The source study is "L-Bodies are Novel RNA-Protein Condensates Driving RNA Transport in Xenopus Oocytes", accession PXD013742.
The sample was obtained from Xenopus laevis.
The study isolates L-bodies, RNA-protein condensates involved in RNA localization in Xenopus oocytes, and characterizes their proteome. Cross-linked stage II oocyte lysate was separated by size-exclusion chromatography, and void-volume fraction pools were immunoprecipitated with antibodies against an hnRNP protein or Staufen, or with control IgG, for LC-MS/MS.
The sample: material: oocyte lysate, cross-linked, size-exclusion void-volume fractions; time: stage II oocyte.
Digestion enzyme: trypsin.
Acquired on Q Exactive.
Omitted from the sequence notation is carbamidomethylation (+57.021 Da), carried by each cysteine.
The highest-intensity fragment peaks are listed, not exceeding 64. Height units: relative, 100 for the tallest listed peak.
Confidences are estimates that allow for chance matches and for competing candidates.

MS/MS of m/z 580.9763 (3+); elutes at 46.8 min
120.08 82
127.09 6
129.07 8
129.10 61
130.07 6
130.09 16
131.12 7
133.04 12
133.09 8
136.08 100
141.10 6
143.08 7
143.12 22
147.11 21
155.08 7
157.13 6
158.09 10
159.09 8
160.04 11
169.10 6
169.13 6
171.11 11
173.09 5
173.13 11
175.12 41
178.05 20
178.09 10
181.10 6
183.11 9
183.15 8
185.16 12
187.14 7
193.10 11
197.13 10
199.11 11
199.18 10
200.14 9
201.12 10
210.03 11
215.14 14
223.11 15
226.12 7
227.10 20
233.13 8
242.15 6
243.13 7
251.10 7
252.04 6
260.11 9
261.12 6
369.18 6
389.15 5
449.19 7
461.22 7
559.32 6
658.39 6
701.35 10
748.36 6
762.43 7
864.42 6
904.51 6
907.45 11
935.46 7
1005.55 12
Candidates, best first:
1. YSMQLITAASLVCRK | 90%
Elemental formula: C75H129N21O22S2; Theoretical neutral mass: 1739.9062 Da; Precursor mass error: +0.5 ppm; Cleavages seen: 5 of 14; Observed mass: 1739.907 Da
What each peak is:
ion	m/z
immonium Y	136.08
y1-H2O	129.10
y1	147.11
y1-NH3	130.09
a2	223.11
y9	1005.55
immonium C(cam)	133.04
b2	251.10
y6	762.43
y8	904.51